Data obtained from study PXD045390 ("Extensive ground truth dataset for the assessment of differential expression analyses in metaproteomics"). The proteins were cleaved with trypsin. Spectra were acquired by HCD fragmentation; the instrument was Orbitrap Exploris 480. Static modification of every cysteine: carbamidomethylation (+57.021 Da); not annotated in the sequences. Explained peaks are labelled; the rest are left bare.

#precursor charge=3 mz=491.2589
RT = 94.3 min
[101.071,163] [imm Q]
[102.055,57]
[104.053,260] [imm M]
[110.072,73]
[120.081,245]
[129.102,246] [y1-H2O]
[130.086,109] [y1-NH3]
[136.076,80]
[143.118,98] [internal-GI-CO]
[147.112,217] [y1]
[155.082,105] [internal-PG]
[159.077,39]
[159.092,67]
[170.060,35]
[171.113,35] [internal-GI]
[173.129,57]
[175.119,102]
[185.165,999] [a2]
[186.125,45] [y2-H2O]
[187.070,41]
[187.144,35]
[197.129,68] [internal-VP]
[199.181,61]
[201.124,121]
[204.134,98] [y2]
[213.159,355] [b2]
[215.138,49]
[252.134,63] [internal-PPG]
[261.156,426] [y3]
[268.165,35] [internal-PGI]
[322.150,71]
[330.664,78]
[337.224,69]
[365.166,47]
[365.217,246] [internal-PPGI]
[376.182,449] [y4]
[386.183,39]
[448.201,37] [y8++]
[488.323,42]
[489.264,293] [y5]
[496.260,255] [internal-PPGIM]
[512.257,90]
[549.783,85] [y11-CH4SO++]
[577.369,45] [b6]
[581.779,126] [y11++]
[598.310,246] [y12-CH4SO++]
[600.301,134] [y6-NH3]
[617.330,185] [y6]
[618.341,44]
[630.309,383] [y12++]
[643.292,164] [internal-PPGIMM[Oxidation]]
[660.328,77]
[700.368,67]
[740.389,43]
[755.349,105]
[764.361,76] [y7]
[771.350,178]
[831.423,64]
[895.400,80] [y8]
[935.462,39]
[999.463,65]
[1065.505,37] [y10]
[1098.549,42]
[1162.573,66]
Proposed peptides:
1. LVPPGIMM[Oxidation]QIDGGK (confidence 98%)
Formula: C64H110N16O19S2
Calculated mass: 1470.7575 Da
Precursor error: -1.8 ppm
Backbone bonds with an ion: 11 of 13
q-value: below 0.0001
Protein: Invasion-associated protein (RL2390, Q1MGN9)
Species: Rhizobium johnstonii
Neutral mass: 1470.755 Da
Stretches of unproven order: L1-V2, G5-I6